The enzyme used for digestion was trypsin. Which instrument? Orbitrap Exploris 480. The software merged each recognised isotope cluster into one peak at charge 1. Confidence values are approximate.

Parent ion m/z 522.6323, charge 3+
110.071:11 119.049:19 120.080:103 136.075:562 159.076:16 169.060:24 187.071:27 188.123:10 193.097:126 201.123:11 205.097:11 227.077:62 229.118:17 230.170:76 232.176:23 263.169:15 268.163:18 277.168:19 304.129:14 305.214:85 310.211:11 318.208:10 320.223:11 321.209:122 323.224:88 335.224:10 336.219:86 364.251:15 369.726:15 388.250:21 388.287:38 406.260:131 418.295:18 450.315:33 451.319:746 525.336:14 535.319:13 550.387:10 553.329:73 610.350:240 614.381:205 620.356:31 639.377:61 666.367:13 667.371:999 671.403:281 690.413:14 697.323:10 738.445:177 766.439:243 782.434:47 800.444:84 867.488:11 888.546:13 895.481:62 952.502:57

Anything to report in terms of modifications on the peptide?
Yes. On the peptide: a TMTpro tag on the N-terminus and a TMTpro tag on K9.

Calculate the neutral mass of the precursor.
1564.875 Da, from (m/z − 1.00728) × 3.

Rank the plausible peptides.
(tmtpro)-TFGGVEGYK(tmtpro) 99%

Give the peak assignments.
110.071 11 unassigned
119.049 19 unassigned
120.080 103 immonium F
136.075 562 immonium Y
159.076 16 int EG-CO
169.060 24 int EG-H2O
187.071 27 int EG
188.123 10 unassigned
193.097 126 unassigned
201.123 11 int VE-CO
205.097 11 int FG
227.077 62 unassigned
229.118 17 int VE
230.170 76 unassigned
232.176 23 unassigned
263.169 15 unassigned
268.163 18 unassigned
277.168 19 unassigned
304.129 14 unassigned
305.214 85 cleaved tag
310.211 11 unassigned
318.208 10 unassigned
320.223 11 unassigned
321.209 122 unassigned
323.224 88 unassigned
335.224 10 unassigned
336.219 86 unassigned
364.251 15 unassigned
369.726 15 unassigned
388.250 21 unassigned
388.287 38 unassigned
406.260 131 b1
418.295 18 unassigned
450.315 33 unassigned
451.319 746 y1
525.336 14 a2
535.319 13 b2-H2O
550.387 10 unassigned
553.329 73 b2
610.350 240 b3
614.381 205 y2
620.356 31 unassigned
639.377 61 a4
666.367 13 unassigned
667.371 999 b4
671.403 281 y3
690.413 14 unassigned
697.323 10 unassigned
738.445 177 a5
766.439 243 b5
782.434 47 y4-H2O
800.444 84 y4
867.488 11 a6
888.546 13 unassigned
895.481 62 b6
952.502 57 b7

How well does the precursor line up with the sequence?
Error in ppm: +0.3 (calculated m/z 522.6322).

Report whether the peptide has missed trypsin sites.
The peptide contains none.